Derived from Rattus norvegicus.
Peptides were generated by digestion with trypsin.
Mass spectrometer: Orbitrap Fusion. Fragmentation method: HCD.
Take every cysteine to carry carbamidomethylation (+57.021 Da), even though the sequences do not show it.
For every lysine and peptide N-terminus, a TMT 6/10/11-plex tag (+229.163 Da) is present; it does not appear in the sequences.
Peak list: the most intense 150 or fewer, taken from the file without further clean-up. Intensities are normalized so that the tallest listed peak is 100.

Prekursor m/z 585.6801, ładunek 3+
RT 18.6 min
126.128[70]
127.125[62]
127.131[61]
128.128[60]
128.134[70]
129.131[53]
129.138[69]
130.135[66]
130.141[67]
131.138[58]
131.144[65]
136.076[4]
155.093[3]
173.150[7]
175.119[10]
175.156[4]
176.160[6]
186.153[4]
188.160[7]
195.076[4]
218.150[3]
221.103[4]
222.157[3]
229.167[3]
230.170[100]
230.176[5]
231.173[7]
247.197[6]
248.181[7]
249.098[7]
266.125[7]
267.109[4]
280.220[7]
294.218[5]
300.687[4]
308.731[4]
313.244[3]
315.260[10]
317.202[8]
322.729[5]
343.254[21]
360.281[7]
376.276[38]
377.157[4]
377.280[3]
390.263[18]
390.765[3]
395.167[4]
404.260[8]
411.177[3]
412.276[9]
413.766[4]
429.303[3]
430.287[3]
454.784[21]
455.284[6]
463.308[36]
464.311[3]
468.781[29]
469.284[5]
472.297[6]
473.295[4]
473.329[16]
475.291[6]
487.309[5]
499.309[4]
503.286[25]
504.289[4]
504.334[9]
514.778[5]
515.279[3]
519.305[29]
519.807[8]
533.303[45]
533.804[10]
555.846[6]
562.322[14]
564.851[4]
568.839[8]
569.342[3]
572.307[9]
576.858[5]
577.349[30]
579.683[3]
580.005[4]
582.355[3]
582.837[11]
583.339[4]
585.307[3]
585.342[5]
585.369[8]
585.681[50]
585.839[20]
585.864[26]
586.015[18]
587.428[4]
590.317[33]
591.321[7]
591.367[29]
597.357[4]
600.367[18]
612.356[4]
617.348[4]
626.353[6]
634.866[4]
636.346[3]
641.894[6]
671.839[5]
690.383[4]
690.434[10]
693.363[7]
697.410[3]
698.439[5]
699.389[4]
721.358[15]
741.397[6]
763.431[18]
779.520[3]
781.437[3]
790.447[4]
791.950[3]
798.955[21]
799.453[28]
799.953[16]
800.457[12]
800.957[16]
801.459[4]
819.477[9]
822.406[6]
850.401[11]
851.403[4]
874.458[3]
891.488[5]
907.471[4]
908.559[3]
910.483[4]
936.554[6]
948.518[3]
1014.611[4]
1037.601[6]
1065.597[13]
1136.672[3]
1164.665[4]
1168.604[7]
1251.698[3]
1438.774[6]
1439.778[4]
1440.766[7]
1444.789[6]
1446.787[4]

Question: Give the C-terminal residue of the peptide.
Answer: Lysine, i.e. K.

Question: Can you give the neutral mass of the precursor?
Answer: Evaluating 3 × (m/z − 1.00728) gives 1754.018 Da.

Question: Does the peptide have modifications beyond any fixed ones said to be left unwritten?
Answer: No reportable modification.

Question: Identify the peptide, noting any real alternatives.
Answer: KGYEEVSQK, almost certain

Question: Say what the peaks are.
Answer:
* 126.13 = tag reporter
* 127.13 = tag reporter
* 127.13 = tag reporter
* 128.13 = tag reporter
* 128.13 = tag reporter
* 129.13 = tag reporter
* 129.14 = tag reporter
* 130.14 = tag reporter
* 130.14 = tag reporter
* 131.14 = tag reporter
* 131.14 = tag reporter
* 136.08 = imm. Y
* 230.17 = cleaved tag
* 231.17 = cleaved tag iso1
* 294.22 = b(1)++
* 322.73 = b(2)++
* 376.28 = y(1)+
* 377.28 = y(1)+ iso1
* 404.26 = b(3)++
* 468.78 = b(4)++
* 469.28 = b(4)++ iso1
* 487.31 = y(2)-NH3+
* 504.33 = y(2)+
* 533.30 = b(5)++
* 533.80 = b(5)++ iso1
* 580.01 = precursor-NH3+++
* 582.84 = b(6)++
* 583.34 = b(6)++ iso1
* 585.68 = precursor+++
* 586.02 = precursor+++ iso1
* 587.43 = b(1)+
* 591.37 = y(3)+
* 617.35 = b(7)-H2O++
* 626.35 = b(7)++
* 690.38 = b(8)++
* 690.43 = y(4)+
* 779.52 = a(3)+
* 819.48 = y(5)+
* 908.56 = a(4)+
* 936.55 = b(4)+
* 948.52 = y(6)+
* 1037.60 = a(5)+
* 1065.60 = b(5)+
* 1136.67 = a(6)+
* 1164.67 = b(6)+
* 1168.60 = y(8)+
* 1251.70 = b(7)+